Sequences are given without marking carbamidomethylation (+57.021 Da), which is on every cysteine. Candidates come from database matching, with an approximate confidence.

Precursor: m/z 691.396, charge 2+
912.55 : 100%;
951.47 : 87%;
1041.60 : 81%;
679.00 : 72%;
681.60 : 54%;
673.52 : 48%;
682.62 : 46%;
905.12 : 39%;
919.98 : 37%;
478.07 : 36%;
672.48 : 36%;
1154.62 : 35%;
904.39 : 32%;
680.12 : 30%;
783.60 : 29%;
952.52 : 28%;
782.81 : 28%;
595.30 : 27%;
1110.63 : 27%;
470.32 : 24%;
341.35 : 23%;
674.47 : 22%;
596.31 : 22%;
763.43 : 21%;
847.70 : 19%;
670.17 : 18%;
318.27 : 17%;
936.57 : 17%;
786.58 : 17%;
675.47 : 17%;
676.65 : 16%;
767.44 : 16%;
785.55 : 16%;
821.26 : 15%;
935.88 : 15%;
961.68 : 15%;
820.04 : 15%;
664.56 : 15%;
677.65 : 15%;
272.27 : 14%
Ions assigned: 272.27 y2 +PR, 912.55 y8, 1041.60 y9 +E, 1154.62 y10 +I, 341.35 b3 +NLI, 470.32 b4 +E, 767.44 b7 +PLS, 1110.63 b10 +MIV
Interpretation: NLIEPLSMIVPR
How sure: confident, 99%
Calculated monoisotopic mass: 1380.7799 Da
Matched intensity: 26%
Bonds covered: 5 of 11
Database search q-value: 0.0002

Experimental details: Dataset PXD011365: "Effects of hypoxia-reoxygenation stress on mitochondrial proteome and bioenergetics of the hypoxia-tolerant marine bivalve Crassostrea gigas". The sample was sourced from Magallana gigas. Recorded for this sample: material: gill mitochondria; extract: phosphoprotein-enriched mitochondrial proteins. The digesting enzyme was trypsin. Expect fragment mass errors of up to 0.5 m/z.